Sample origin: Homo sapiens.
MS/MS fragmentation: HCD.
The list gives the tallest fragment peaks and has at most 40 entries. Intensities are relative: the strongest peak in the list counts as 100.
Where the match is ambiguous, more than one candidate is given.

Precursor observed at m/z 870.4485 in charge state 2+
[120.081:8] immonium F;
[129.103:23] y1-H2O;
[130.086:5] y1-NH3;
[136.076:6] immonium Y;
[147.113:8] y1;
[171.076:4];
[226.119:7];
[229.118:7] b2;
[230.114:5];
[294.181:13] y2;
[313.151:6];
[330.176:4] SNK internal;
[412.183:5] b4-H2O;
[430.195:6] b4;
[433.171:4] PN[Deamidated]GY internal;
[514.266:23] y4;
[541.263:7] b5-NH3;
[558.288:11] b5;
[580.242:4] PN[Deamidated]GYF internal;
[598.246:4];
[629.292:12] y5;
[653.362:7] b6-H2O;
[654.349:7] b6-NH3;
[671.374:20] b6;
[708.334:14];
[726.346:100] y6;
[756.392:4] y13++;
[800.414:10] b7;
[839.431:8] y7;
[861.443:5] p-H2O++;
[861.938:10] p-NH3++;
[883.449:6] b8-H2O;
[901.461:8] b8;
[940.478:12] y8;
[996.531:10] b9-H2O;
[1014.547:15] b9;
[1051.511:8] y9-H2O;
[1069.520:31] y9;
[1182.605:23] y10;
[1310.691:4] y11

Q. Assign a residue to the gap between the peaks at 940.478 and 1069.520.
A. The two peaks differ by 129.042; this matches glutamate (E), residue mass 129.043.

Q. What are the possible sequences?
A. LDSNKIETIPN[Deamidated]GYFK (99%)

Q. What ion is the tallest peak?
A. Assignment for m/z 726.346: y6, i.e. the last 6 residues (PNGYFK), charge 1+.

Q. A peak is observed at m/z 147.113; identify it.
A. The peak at m/z 147.113 belongs to y1, i.e. the last residue (K), charge 1+.

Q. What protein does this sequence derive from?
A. Prolargin (PRELP, P51888), residues 249 to 263.